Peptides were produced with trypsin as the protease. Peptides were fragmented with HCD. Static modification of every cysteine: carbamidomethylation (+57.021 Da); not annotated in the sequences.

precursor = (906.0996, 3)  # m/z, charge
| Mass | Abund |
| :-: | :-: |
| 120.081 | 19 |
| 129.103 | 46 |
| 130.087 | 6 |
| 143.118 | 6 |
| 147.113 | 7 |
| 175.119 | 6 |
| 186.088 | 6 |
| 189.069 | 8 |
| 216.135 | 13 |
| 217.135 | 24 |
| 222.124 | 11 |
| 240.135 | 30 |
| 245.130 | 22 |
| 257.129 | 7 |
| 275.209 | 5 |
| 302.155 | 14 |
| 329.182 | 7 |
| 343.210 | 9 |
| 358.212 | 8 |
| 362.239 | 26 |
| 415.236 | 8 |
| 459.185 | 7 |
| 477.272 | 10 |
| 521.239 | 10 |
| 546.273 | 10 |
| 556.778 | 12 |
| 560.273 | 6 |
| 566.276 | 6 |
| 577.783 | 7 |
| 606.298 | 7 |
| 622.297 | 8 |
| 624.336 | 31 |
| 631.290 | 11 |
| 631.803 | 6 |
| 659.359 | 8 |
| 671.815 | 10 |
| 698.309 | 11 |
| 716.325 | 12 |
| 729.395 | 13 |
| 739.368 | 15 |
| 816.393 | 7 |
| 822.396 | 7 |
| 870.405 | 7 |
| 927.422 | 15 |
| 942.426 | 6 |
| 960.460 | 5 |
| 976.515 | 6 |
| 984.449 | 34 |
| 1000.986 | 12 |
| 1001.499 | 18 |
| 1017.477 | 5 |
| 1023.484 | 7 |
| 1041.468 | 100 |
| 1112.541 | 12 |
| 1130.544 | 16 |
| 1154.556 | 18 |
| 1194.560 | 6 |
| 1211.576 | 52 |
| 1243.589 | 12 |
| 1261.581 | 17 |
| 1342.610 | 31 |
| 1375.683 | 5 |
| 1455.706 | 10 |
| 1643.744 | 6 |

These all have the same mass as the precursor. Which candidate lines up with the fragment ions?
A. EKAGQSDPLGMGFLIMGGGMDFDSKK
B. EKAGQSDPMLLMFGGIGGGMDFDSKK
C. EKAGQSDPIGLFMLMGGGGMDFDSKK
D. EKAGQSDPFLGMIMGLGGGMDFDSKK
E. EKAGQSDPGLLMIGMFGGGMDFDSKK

D

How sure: very strong
Assignments:
120.081,Imm-F
129.103,y1-H2O
130.087,y1-NH3
147.113,y1
186.088,GQ internal
189.069,GM internal
216.135,SK internal
217.135,PF-CO internal
240.135,b2-H2O
245.130,PF internal
275.209,y2
302.155,LGM internal
329.182,b3
358.212,PFL internal
362.239,y3
415.236,PFLG internal
477.272,y4
521.239,y10²⁺
546.273,PFLGM internal
556.778,b11-H2O²⁺
577.783,y11²⁺
606.298,y12²⁺
622.297,b12-H2O²⁺
624.336,y5
631.290,b12²⁺
659.359,PFLGMI internal
671.815,y13²⁺
698.309,b7-H2O
716.325,b7
739.368,y6
822.396,y16²⁺
870.405,y7
927.422,y8
942.426,b9-H2O
960.460,b9
984.449,y9
1000.986,y19²⁺
1041.468,y10
1112.541,b11-H2O
1130.544,b11
1154.556,y11
1194.560,y23²⁺
1211.576,y12
1243.589,b12-H2O
1261.581,b12
1342.610,y13
1455.706,y14
1643.744,y16